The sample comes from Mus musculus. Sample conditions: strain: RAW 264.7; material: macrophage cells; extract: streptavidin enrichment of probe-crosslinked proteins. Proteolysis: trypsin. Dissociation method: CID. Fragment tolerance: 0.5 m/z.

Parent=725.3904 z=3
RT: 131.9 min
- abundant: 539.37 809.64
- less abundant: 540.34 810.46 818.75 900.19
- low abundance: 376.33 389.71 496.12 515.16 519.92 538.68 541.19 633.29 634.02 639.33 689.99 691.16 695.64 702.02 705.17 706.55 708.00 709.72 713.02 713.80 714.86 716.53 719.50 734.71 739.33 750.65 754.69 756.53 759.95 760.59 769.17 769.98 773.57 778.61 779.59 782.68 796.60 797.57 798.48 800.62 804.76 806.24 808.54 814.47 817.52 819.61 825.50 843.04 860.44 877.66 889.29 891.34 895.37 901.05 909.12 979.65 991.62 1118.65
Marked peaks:
ion	m/z
y1+	376.33
y2+	539.37
y2+ 13C	540.34
b10++	633.29
b11++	689.99
b13-H2O++	759.95
b13++	769.17
y5+	796.60
y5+ 13C	797.57
b14-H2O++	809.64
b14++	818.75
b15++	900.19
What it could be: {"[+229.1629]-EAGGN[+0.9840]MSIQFLGTVYK[+229.1629]": "leaning"}